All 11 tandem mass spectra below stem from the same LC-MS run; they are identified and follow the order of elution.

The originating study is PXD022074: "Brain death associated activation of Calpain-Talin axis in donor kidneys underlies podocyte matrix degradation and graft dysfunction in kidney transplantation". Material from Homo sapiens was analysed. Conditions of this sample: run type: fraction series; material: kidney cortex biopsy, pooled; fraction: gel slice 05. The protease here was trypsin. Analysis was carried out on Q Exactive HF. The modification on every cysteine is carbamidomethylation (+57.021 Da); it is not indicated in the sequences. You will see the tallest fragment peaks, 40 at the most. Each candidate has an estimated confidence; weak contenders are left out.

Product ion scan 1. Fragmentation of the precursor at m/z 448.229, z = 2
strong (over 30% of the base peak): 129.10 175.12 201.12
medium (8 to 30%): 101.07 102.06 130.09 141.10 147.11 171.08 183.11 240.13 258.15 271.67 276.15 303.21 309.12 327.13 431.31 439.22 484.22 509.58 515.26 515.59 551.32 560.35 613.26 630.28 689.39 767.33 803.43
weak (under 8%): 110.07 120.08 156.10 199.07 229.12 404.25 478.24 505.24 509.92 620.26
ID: ESQFKEK [99%]
Fragment matches:
129.10 y1-H2O
147.11 y1
102.06 a1
130.09 y1-NH3
101.07 imm(Q)
439.22 parent-H2O^2
551.32 y4
258.15 y2-H2O
327.13 b3-H2O
276.15 y2
404.25 y3
120.08 imm(F)
199.07 b2-H2O

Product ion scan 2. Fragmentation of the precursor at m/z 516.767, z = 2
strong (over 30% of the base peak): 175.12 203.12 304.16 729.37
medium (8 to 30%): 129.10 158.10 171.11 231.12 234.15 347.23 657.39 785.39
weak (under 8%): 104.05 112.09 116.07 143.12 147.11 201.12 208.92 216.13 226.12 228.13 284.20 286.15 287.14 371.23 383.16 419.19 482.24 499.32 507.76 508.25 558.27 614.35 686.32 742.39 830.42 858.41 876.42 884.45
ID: MVVQRDER [98%]
Fragment matches:
304.16 y2
729.37 b6
203.12 a2
175.12 y1
785.39 y6-NH3
231.12 b2
686.32 y5-NH3
104.05 imm(M)
830.42 a7
112.09 imm(R-NH3)
614.35 b5
286.15 y2-H2O
858.41 b7
287.14 y2-NH3
508.25 parent-NH3^2
884.45 y7-NH3
228.13 int VQ
419.19 y3
558.27 y4-NH3
507.76 parent-H2O^2

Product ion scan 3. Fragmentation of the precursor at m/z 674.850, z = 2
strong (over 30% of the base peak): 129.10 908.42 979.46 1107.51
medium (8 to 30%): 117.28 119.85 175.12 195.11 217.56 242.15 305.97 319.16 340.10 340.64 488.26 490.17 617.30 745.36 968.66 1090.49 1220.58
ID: KLQAYQEGQQR [99%]
Fragment matches:
979.46 y8
1107.51 y9
908.42 y7
1220.58 y10
745.36 y6
488.26 y4
617.30 y5
1090.49 y9-NH3
175.12 y1
242.15 int LQ

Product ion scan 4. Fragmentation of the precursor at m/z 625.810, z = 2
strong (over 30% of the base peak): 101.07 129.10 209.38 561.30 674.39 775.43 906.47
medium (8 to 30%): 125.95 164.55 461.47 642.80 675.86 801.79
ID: ESQMTIEERK [90%]
Fragment matches:
129.10 y1-H2O
775.43 y6
906.47 y7
561.30 y4
674.39 y5
101.07 imm(Q)

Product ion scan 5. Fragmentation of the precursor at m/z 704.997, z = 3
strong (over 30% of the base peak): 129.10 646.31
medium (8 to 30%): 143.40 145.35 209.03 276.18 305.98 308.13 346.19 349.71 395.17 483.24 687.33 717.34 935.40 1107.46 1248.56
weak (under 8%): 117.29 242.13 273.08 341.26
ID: LKVEGYSGTAGDSMAYHNGR [90%]
Fragment matches:
646.31 y5
483.24 y4
1107.46 y10
935.40 y8
346.19 y3
717.34 y6
1248.56 b13-NH3
341.26 b3
242.13 y4^2

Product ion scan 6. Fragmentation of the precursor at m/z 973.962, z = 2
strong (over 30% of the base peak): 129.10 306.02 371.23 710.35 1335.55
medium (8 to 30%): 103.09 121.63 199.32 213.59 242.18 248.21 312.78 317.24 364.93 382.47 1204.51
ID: LKEIQMSEYDAATYER [90%]
Fragment matches:
371.23 b3
710.35 y6
1335.55 y11
242.18 b2
1204.51 y10

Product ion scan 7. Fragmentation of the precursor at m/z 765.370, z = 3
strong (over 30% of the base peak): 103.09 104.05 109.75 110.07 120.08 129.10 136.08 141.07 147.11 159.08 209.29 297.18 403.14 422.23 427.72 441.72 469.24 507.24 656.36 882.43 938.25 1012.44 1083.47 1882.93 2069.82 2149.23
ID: ASEDLKTHMVVANTMEDFQK [90%]
Fragment matches:
129.10 y1-H2O
882.43 b8
1083.47 y9
441.72 b8^2
507.24 b9^2
147.11 y1
159.08 b2
1012.44 y8
403.14 b4
422.23 y3
110.07 imm(H)
104.05 imm(M)
120.08 imm(F)
141.07 b2-H2O

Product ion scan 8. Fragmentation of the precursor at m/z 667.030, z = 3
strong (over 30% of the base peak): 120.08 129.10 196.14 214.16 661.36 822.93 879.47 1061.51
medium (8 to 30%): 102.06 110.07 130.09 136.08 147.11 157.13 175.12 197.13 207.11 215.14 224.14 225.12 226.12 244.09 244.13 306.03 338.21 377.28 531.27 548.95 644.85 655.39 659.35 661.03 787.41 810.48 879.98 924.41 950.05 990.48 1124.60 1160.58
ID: QLLAGLDKVASDLDRQEK [90%]
Fragment matches:
129.10 y1-H2O
879.47 y16^2
1061.51 y9
822.93 y15^2
214.16 a2
661.36 parent-NH3^3
224.14 b2-H2O
787.41 y14^2
147.11 y1
338.21 b3-NH3
1160.58 y10
244.13 int DK
102.06 imm(E)
644.85 y11^2
548.95 y15^3
130.09 y1-NH3
661.03 parent-H2O^3
531.27 y9^2
990.48 y8
225.12 b2-NH3

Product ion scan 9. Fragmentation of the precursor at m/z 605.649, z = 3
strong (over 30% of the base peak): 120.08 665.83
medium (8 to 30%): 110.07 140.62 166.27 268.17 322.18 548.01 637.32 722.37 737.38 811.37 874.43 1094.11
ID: [-17.0265]-QIFLGGVDKHTQFWR [90%]
Fragment matches:
120.08 imm(F)
665.83 y11^2
874.43 y6
722.37 y12^2
737.38 y5
637.32 y10^2
110.07 imm(H)

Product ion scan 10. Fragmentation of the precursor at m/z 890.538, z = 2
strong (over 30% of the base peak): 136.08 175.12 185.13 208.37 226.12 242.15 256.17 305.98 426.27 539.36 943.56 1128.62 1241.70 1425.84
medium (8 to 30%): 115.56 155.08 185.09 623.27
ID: LAAVALINAAIQKGVAEK [90%]
Fragment matches:
256.17 b3
1241.70 y12
1425.84 y14
185.13 b2
426.27 b5
539.36 b6
943.56 y9
242.15 int IQ

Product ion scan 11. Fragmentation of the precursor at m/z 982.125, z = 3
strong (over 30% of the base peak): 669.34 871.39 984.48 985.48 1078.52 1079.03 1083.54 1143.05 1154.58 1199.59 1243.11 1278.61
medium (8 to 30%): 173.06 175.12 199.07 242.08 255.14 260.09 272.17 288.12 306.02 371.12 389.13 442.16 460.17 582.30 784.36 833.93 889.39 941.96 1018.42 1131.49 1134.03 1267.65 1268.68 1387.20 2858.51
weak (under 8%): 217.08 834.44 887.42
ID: DGSEASLEWSSERQDIAVISDSYFPR [99%]
Fragment matches:
985.48 y17^2
669.34 y5
984.48 y8
1078.52 y18^2
871.39 y7
1143.05 y19^2
1243.11 y21^2
1154.58 y10
1199.59 y20^2
1278.61 y22^2
1083.54 y9
784.36 y6
255.14 y2-NH3
371.12 b4-H2O
833.93 y14^2
442.16 b5-H2O
1267.65 y11
242.08 b3-H2O
941.96 y16^2
175.12 y1
460.17 b5
260.09 b3
288.12 int SEA
272.17 y2
199.07 int SE-H2O
389.13 b4
173.06 b2
1134.03 y19-H2O^2
582.30 y4
217.08 int SE